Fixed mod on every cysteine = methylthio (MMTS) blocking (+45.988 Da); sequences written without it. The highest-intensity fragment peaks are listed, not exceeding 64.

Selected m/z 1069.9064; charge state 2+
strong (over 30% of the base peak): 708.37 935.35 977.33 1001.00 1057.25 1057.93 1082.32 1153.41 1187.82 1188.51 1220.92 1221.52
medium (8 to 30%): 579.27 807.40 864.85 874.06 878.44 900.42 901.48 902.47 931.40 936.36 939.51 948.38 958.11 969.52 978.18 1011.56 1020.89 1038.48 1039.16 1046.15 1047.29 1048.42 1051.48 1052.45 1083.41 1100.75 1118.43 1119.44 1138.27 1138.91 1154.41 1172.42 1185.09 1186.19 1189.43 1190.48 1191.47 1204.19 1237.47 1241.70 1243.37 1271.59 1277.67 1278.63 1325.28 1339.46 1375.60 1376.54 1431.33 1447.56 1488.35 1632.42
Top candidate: DQGGCGSCWAFGAVEAMSDR
Estimated confidence: 0.90
Modifications: only the fixed ones
Formula: C85H127N25O30S5
Mass error: +9.3 ppm
Explained intensity: 29%
Cleavages seen: 10 of 19
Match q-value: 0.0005
Source protein: Peptidase C1A papain C-terminal domain-containing protein (BEMITA_LOCUS5448, A0A9P0F049)
Taxon: Bemisia tabaci
Order taken from the database: D1-Q2, G3-C5, G6-C8, A16-R20
Marked peaks: 579.27 y5, 708.37 y6, 807.40 y7, 878.44 y8, 935.35 y9, 936.36 y9 isotope, 948.38 y18^2+, 958.11 a9, 1039.16 b10-18, 1057.25 b10, 1082.32 y10, 1083.41 y10 isotope, 1153.41 y11, 1154.41 y11 isotope, 1186.19 b11-18, 1204.19 b11, 1243.37 b12-18, 1339.46 y12, 1431.33 b14, 1632.42 y15

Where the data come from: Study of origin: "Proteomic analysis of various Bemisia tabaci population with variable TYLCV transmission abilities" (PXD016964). Species: Bemisia tabaci. Sample conditions: material: whole adult insects; medium: cotton seedlings. Digested with trypsin. MS instrument: LTQ Orbitrap Velos. Fragment masses are of low resolution, good to about 0.5 m/z.